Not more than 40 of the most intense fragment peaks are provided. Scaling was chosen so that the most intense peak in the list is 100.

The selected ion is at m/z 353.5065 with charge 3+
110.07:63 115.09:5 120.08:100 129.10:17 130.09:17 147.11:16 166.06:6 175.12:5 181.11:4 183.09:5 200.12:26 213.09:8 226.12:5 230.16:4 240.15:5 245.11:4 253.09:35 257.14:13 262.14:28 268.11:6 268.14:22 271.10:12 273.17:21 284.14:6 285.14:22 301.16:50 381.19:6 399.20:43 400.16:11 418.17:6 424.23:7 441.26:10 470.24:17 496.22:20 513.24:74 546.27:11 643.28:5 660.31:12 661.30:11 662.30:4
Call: (carb)-RTPDFHDK (99%)
Modifications: carbamylation on the N-terminus
Molecular formula: C45H67N15O15
Mass error: +3.4 ppm
Share of listed intensity explained: 82%
Neutral mass: 1057.498 Da
Order not shown by the fragments: P3-D4
Fragment assignments:
110.07 63 imm H
115.09 5 ?
120.08 100 imm F
129.10 17 y1-18
130.09 17 y1-17
147.11 16 y1
166.06 6 ?
175.12 5 ?
181.11 4 ?
183.09 5 ?
200.12 26 b1
213.09 8 internal PD
226.12 5 ?
230.16 4 ?
240.15 5 ?
245.11 4 y2-17
253.09 35 internal HD
257.14 13 internal FH-28
262.14 28 y2
268.11 6 ?
268.14 22 ?
271.10 12 ?
273.17 21 a2
284.14 6 b2-17
285.14 22 internal FH
301.16 50 b2
381.19 6 b3-17
399.20 43 y3
400.16 11 internal DFH
418.17 6 ?
424.23 7 ?
441.26 10 ?
470.24 17 ?
496.22 20 b4-17
513.24 74 b4
546.27 11 y4
643.28 5 b5-17
660.31 12 b5
661.30 11 ?
662.30 4 ?

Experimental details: The origin of the sample is Homo sapiens. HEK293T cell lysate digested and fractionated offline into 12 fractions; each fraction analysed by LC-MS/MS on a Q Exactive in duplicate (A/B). Sample details: strain: HEK293T; material: cells; method: Q Exactive, data-dependent MS/MS. The peptides result from digestion with trypsin. Ions fragmented via HCD.